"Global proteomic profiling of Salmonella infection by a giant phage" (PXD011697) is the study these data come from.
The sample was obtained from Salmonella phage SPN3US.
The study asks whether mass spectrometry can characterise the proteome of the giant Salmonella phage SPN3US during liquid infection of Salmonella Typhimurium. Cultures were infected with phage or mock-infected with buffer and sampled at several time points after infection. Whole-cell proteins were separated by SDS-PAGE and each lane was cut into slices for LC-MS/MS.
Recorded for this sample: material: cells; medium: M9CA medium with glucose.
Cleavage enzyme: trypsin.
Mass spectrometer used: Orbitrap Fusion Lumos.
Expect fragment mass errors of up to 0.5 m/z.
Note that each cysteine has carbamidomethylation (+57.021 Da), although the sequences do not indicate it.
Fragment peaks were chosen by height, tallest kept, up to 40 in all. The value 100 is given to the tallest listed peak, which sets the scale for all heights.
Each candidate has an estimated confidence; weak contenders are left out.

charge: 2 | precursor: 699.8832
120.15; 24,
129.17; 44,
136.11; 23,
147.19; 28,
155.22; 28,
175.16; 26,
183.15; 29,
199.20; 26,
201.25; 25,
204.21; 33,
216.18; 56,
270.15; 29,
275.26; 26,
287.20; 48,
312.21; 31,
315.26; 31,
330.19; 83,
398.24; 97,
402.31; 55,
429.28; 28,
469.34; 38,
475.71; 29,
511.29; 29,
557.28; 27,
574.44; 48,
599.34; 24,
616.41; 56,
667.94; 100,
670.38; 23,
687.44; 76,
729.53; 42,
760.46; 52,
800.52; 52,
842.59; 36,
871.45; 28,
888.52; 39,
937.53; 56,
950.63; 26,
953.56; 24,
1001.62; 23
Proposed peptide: [Acetyl]-TGEVQLLGNQIGK
Match confidence: 80%
Observed mass: 1397.752 Da
Peak identities: 147.19 y(1); 204.21 y(2); 616.41 y(6); 729.53 y(7); 842.59 y(8); 201.25 b(2); 330.19 b(3); 429.28 b(4); 557.28 b(5); 670.38 b(6); 129.17 y(1)-H2O; 599.34 y(6)-NH3; 953.56 y(9)-NH3; 183.15 b(2)-H2O; 312.21 b(3)-H2O; 937.53 b(9)-NH3